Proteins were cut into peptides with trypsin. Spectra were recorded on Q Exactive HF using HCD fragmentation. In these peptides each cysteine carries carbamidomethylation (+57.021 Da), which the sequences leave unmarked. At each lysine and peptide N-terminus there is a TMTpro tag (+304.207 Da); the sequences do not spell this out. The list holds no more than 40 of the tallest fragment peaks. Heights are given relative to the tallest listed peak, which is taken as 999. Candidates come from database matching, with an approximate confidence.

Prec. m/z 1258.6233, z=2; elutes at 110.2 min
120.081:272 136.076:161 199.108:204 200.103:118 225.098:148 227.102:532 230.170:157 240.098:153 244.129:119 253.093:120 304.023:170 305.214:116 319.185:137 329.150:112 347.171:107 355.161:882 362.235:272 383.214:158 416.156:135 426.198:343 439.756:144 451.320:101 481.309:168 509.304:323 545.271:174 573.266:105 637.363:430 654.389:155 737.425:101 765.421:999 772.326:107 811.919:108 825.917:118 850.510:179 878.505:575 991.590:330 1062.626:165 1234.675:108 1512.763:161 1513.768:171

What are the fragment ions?
120.081: imm. F
136.076: imm. Y
199.108: int(PE-CO)
200.103: int(QA)
225.098: int(DH-CO)
227.102: int(PE)
253.093: int(DH)
305.214: intact tag
329.150: y(2)+
347.171: int(QAF)
355.161: int(PEQ)
362.235: b(1)+
416.156: int(YDH)
426.198: int(PEQA)
481.309: a(2)+
509.304: b(2)+
573.266: int(PEQAF)
637.363: b(3)+
737.425: a(4)+
765.421: b(4)+
850.510: a(5)+
878.505: b(5)+
991.590: b(6)+
1062.626: b(7)+
1234.675: b(9)+
1512.763: b(11)+
1513.768: b(11)+ isotope

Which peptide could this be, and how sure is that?
1) GFQQILAGDYDHLPEQAFY (firm)

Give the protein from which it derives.
ATP synthase F(1) complex catalytic subunit beta, mitochondrial (Atp5f1b, P10719), residues 490 to 508 (other genes whose proteins hold it: 1).

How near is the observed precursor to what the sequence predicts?
The deviation from the calculated m/z of 1258.6245 is -0.9 ppm.